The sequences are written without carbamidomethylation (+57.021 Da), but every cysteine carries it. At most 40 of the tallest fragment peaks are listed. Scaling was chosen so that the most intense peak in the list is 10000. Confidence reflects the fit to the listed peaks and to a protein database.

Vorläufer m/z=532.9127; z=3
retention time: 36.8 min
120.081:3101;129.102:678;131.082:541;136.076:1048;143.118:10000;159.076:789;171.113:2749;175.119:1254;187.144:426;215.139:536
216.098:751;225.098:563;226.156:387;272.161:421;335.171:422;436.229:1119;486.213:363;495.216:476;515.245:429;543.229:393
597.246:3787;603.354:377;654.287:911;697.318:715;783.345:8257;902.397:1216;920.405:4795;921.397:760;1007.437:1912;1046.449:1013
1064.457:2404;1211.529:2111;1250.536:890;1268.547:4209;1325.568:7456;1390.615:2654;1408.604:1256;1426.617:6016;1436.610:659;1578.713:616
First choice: not identified

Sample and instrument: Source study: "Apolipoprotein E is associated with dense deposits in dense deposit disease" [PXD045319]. Source organism: Homo sapiens. The study compares the glomerular proteome of two forms of C3 glomerulopathy, dense deposit disease and C3 glomerulonephritis, to explain why deposits appear dense only in dense deposit disease. Glomeruli were laser-microdissected from kidney biopsies of patient cases and controls and analysed by label-free LC-MS/MS. Sample conditions: material: laser-microdissected glomeruli (FFPE kidney biopsy). Cleavage enzyme: trypsin.